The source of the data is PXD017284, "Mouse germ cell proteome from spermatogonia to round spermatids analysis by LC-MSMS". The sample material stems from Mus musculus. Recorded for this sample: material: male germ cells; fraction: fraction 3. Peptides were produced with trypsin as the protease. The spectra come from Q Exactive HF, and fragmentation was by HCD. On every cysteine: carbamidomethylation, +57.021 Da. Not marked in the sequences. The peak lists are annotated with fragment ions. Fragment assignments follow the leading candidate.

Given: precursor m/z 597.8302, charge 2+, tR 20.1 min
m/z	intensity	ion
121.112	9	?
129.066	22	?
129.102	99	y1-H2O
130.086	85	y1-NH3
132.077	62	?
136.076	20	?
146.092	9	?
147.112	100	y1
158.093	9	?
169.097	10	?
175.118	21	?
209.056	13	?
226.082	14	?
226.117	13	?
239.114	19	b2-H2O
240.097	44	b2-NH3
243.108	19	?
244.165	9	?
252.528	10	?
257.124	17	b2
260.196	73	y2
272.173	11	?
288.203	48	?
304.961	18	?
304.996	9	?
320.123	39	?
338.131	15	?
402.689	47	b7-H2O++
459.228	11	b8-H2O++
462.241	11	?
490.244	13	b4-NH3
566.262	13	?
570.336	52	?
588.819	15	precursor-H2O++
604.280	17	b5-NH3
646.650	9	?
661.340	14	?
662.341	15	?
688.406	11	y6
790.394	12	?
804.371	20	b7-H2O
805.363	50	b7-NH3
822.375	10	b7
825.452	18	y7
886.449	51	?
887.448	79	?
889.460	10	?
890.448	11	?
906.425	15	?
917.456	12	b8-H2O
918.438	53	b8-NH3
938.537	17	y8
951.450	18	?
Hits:
#1 QQLHNSNIIK (very high)
Modifications: none; Precursor error: -4.9 ppm; Intensity explained: 51%; Backbone bonds with an ion: 6 of 9; From protein: TATA element modulatory factor (Tmf1, B9EKI3); Position in protein: 566-575; Species: Mus musculus